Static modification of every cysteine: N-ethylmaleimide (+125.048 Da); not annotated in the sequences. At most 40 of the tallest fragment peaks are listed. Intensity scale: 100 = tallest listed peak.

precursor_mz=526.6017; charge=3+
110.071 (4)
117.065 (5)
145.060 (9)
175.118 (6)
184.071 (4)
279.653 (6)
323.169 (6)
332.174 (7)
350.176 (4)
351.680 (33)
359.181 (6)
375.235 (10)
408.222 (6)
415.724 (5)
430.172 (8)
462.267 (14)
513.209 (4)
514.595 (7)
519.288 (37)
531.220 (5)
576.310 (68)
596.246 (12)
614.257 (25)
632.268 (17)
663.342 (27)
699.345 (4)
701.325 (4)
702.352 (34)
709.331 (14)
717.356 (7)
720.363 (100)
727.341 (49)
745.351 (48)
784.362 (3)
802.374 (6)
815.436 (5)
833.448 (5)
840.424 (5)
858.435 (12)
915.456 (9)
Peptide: EYHTTLIGSGGSSIR
ID confidence: near certain, 99%
Monoisotopic mass: 1576.7845 Da
Explained intensity: 84%
Bonds covered: 11 of 14
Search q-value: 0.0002
Fragment annotation: immonium H 110.071, internal GS-CO 117.065, internal GS 145.060, y1 175.118, y6-H2O^2 279.653, y7-H2O^2 323.169, y7^2 332.174, y8-H2O^2 351.680, y3 375.235, y9-H2O^2 408.222, b3 430.172, y4 462.267, b4-H2O 513.209, y5 519.288, b4 531.220, y6 576.310, b5-H2O 614.257, b5 632.268, y7 663.342, a6 717.356, y8 720.363, b6-H2O 727.341, b6 745.351, y9-H2O 815.436, y9 833.448, b7-H2O 840.424, b7 858.435, b8 915.456

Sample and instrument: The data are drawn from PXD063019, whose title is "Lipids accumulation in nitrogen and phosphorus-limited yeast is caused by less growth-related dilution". Species in the dataset: Yarrowia lipolytica and Rhodotorula toruloides. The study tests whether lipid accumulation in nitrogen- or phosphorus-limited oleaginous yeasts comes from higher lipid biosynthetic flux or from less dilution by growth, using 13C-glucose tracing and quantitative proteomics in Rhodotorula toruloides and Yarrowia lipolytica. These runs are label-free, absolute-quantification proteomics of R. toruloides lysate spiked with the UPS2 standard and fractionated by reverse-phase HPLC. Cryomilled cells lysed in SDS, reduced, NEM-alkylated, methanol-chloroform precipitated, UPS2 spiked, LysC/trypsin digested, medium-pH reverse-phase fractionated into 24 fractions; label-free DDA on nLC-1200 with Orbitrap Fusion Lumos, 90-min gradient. Sample details: strain: IFO0880; material: cells; method: label-free data-dependent acquisition, Orbitrap Fusion Lumos. Enzyme: trypsin. For these spectra the fragmentation method was HCD.